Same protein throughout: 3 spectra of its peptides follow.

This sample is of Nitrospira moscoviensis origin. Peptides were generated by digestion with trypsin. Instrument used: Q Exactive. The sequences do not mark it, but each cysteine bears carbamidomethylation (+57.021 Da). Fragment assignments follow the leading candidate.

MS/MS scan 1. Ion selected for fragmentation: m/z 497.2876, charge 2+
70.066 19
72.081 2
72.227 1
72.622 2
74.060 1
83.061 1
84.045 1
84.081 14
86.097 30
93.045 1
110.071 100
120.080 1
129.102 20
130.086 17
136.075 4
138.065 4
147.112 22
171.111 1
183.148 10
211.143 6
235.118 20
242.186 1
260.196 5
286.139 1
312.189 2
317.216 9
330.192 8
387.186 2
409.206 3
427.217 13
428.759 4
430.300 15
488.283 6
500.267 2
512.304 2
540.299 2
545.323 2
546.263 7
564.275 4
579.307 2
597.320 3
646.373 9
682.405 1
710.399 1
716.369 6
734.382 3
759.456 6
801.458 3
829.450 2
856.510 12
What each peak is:
147.112	y1+ +K
260.196	y2+ +L
317.216	y3+ +G
430.300	y4+ +I
545.323	y5+ +D
646.373	y6+ +T
759.456	y7+ +L
856.510	y8+ +P
428.759	y8++
235.118	b2+ +HP
564.275	b5+ +LTD
734.382	b7+ +IG
129.102	y1-H2O+
130.086	y1-NH3+
242.186	y2-H2O+
330.192	b3-H2O+
546.263	b5-H2O+
716.369	b7-H2O+
829.450	b8-H2O+
488.283	p-H2O++
171.111	internal IG
183.148	internal PL-CO
211.143	internal PL
286.139	internal DIG
312.189	internal PLT
387.186	internal TDIG
427.217	internal PLTD
540.299	internal PLTDI
597.320	internal PLTDIG
70.066	imm(P)
74.060	imm(T)
84.081	imm(K-NH3)
86.097	imm(L/I)
110.071	imm(H)
Proposed peptides:
#1 HPLTDIGLK 0.99

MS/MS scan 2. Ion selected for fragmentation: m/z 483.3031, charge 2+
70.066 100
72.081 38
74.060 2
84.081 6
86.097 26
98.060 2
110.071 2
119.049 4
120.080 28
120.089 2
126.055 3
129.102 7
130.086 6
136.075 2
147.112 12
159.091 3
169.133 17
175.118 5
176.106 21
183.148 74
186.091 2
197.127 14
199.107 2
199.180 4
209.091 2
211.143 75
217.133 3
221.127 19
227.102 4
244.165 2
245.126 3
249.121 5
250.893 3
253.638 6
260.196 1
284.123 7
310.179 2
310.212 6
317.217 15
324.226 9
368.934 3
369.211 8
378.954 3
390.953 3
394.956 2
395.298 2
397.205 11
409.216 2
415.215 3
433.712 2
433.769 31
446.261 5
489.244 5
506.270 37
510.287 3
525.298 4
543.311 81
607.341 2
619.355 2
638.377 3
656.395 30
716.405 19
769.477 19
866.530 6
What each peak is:
147.112	y1+ +K
260.196	y2+ +L
317.217	y3+ +G
446.261	y4+ +E
543.311	y5+ +P
656.395	y6+ +I
769.477	y7+ +L
866.530	y8+ +P
433.769	y8++
197.127	b2+ +VP
310.212	b3+ +L
129.102	y1-H2O+
130.086	y1-NH3+
525.298	y5-H2O+
169.133	a2+
183.148	internal PL-CO
199.107	internal PE-CO
209.091	internal PE-H2O
211.143	internal PL
227.102	internal PE
284.123	internal PEG
324.226	internal PLI
397.205	internal IPEG
607.341	internal PLIPEG
70.066	imm(P)
72.081	imm(V)
84.081	imm(K-NH3)
86.097	imm(L/I)
Proposed peptides:
#1 VPLIPEGLK 0.99

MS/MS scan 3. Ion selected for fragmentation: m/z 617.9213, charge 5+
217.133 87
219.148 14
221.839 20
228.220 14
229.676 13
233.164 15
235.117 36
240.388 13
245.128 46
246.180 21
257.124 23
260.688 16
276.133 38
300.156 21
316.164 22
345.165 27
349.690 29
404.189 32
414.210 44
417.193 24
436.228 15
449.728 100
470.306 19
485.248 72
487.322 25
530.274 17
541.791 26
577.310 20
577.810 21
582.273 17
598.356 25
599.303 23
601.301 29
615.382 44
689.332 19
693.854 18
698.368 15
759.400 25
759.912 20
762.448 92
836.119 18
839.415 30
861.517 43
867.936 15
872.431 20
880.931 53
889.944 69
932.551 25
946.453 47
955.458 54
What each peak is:
246.180	y2+ +VK
487.322	y4+ +QL
615.382	y5+ +Q
762.448	y6+ +F
861.517	y7+ +V
932.551	y8+ +A
235.117	b2+ +HP
599.303	b5+ +QHV
300.156	b5++
698.368	b6+ +V
349.690	b6++
414.210	b7++ +E
449.728	b8++ +A
485.248	b9++ +A
541.791	b10++ +L
577.310	b11++ +A
759.400	b15++
839.415	b16++ +C
889.944	b17++ +T
955.458	b18++ +M
598.356	y5-NH3+
345.165	b3-H2O+
582.273	b5-NH3+
693.854	b14-H2O++
880.931	b17-H2O++
946.453	b18-H2O++
217.133	internal PF-CO
245.128	internal PF
257.124	internal QQ
276.133	internal FQ
316.164	internal PFA
404.189	internal FQQ
577.810	b11++ 13C
Proposed peptides:
#1 HPQHVVEAALAGGHICTMPFAVFQQLVK 0.99

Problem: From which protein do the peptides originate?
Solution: Probable transaldolase (tal, A0A0K2G788).

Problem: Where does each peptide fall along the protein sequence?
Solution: VPLIPEGLK (84-92), HPQHVVEAALAGGHICTMPFAVFQQLVK (167-194), HPLTDIGLK (195-203).

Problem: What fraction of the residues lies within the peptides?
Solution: Together they cover 46 out of 215 residues (21%).